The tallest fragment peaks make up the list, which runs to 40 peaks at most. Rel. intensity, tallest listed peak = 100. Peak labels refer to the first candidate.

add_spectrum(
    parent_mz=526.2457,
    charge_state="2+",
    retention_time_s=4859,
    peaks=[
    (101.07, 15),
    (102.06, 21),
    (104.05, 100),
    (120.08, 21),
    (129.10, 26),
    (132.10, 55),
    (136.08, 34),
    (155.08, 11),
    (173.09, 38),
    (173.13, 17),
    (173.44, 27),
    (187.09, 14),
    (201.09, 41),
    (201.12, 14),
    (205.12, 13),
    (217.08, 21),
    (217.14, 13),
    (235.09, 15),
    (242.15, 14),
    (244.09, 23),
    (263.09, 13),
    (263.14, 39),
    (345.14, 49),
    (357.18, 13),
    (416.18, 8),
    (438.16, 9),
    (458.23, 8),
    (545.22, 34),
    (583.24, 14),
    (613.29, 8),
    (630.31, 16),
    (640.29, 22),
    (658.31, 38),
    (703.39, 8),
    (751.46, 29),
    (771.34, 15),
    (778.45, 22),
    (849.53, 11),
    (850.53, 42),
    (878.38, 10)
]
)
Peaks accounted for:
132.10  y_1
263.14  y_2
201.09  b_2
545.22  b_5
658.31  b_6
640.29  b_6-H2O
771.34  b_7-H2O
173.09  a_2
630.31  a_6
217.08  int. TD
235.09  int. MM-CO
242.15  int. QI
244.09  int. DQ
263.09  int. MM
345.14  int. TDQ
357.18  int. DQI
458.23  int. TDQI
101.07  imm Q
102.06  imm E
104.05  imm M
Best match: AETDQIMMI
Estimated confidence: almost certain
Modifications: none
Chemical formula: C43H74N10O16S2
Intensity explained: 63%
Backbone bonds with an ion: 5 of 8
Protein: DNA polymerase epsilon catalytic subunit A (POLE, Q07864)
Residues: 288-296
Organism: Homo sapiens

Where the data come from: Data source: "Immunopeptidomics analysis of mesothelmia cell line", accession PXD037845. The biological material was derived from Homo sapiens. Measurement was carried out with no protease digestion. What were the spectra measured on? Orbitrap Fusion.